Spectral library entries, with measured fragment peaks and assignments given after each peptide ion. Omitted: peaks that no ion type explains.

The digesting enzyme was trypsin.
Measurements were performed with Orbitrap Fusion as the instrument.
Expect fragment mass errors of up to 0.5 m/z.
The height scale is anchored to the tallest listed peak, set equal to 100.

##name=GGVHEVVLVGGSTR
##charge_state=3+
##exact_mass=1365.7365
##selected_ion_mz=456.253
m/z       Intensity assignment
175.11    8         y1
276.15    5         y2
333.17    3         b4-H2O
351.19    6         b4
363.18    4         y3
420.24    18        y4
421.30    4         y4 M+1
459.20    3         y5-H2O
477.23    100       y5
480.21    15        b5
481.21    4         b5 M+1
576.31    34        y6
579.25    34        b6
580.26    9         b6 M+1
678.33    53        b7
679.29    15        b7 M+1
689.34    7         y7
690.32    2         y7 M+1
791.39    25        b8
792.40    8         b8 M+1
Est. probability: 0.99